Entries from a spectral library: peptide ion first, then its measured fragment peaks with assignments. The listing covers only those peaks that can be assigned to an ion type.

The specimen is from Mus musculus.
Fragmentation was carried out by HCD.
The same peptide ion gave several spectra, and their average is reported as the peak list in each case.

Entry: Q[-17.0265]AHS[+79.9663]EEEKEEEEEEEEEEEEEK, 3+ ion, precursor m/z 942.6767
231.099(241) "internal-EE-CO"
241.083(781) "internal-EE-H2O"
258.146(404) "y_2-H2O"
259.094(932) "internal-EE"
276.158(401) "y_2"
292.142(240) "a_3"
320.137(699) "b_3"
370.127(434) "internal-EEE-H2O"
387.191(323) "y_3-H2O"
388.138(596) "internal-EEE"
389.158(274) "b_4-H3PO4"
405.201(215) "y_3"
516.238(275) "y_4-H2O"
518.201(420) "b_5-H3PO4"
534.246(377) "y_4"
616.178(187) "b_5"
645.275(223) "y_5-H2O"
647.245(324) "b_6-H3PO4"
663.288(432) "y_5"
695.246(217) "b_11++"
710.786(181) "b_12-H3PO4++"
745.224(400) "b_6"
759.771(284) "b_12++"
774.312(255) "y_6-H2O"
775.298(473) "y_6-NH3"
776.288(677) "b_7-H3PO4"
792.328(628) "y_6"
824.284(278) "b_13++"
839.828(193) "b_14-H3PO4++"
874.267(782) "b_7"
875.257(374) "b_7 isotope"
903.353(241) "y_7-H2O"
910.029(626) "precursor-H3PO4+++"
921.373(744) "y_7"
936.683(293) "precursor-H2O+++"
953.340(215) "b_15++"
1032.410(275) "y_8-H2O"
1050.416(959) "y_8"
1161.446(394) "y_9-H2O"
1162.461(460) "b_10-H3PO4"
1179.465(999) "y_9"
1290.487(202) "y_10-H2O"
1308.506(689) "y_10"
1419.538(199) "y_11-H2O"
1420.546(249) "b_12-H3PO4"
1437.557(428) "y_11"
1566.579(275) "y_12"
Probability: 99%